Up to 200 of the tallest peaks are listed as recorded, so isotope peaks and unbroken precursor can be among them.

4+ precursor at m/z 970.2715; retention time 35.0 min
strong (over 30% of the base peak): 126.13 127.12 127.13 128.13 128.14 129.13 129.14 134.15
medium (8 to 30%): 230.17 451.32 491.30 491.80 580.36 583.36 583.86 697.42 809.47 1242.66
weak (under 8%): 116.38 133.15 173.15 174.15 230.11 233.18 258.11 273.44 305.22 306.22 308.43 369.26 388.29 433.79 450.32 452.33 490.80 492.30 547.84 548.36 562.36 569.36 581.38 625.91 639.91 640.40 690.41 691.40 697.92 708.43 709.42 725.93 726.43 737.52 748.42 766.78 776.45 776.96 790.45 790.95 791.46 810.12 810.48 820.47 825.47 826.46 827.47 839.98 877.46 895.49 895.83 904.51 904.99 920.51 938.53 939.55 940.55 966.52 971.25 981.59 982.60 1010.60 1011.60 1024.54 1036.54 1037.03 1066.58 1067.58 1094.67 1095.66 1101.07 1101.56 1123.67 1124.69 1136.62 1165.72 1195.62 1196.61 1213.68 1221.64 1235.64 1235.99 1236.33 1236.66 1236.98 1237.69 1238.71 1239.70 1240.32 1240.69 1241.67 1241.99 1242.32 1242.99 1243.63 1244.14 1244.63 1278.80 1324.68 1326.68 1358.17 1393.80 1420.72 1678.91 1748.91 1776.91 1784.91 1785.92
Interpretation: (tmtpro)-K(tmtpro)EDIAINGEVEGK(tmtpro)EEEEQETQEK(tmtpro) (confidence 90%)
Modifications: a TMTpro tag on the N-terminus, a TMTpro tag on K1, a TMTpro tag on K13 and a TMTpro tag on K23 | Chemical formula: C141[13C]28H277N33[15N]8O60 | Calculated mass: 3877.0587 Da | Precursor error: -0.5 ppm | Matched intensity: 79% | Bonds covered: 17 of 22 | Source protein: Neurofilament medium polypeptide (Nefm, P08553) | Residues: 729-751 | Neutral mass: 3877.057 Da
Marked peaks:
126.13 reporter ion
127.12 reporter ion
127.13 reporter ion
128.13 reporter ion
128.14 reporter ion
129.13 reporter ion
129.14 reporter ion
133.15 reporter ion
134.15 reporter ion
230.11 internal-TQ
258.11 internal-EQ
305.22 intact tag
306.22 intact tag M+1
369.26 b1++
433.79 b2++
451.32 y1
452.33 y1 M+1
491.30 b3++
491.80 b3++ M+1
492.30 b3++ M+2
547.84 b4++
562.36 y2-H2O
580.36 y2
583.36 b5++
583.86 b5++ M+1
639.91 b6++
690.41 y3-H2O
691.40 y3-NH3
708.43 y3
709.42 y3 M+1
737.52 b1
748.42 internal-EGK(tmtpro)E
791.46 y4-H2O
809.47 y4
810.48 y4 M+1
895.49 b11-NH3++
920.51 y5-H2O
938.53 y5
966.52 y20+++
981.59 b3
982.60 b3 M+1
1036.54 y12++
1066.58 y6
1067.58 y6 M+1
1094.67 b4
1095.66 b4 M+1
1101.07 y13++
1101.56 y13++ M+1
1165.72 b5
1195.62 y7
1243.63 y16++
1278.80 b6
1324.68 y8

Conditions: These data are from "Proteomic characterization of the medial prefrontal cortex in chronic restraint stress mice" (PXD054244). Sample organism: Mus musculus. Experimental condition: material: medial prefrontal cortex. Digestion protease: trypsin. Instrument: Orbitrap Fusion Lumos.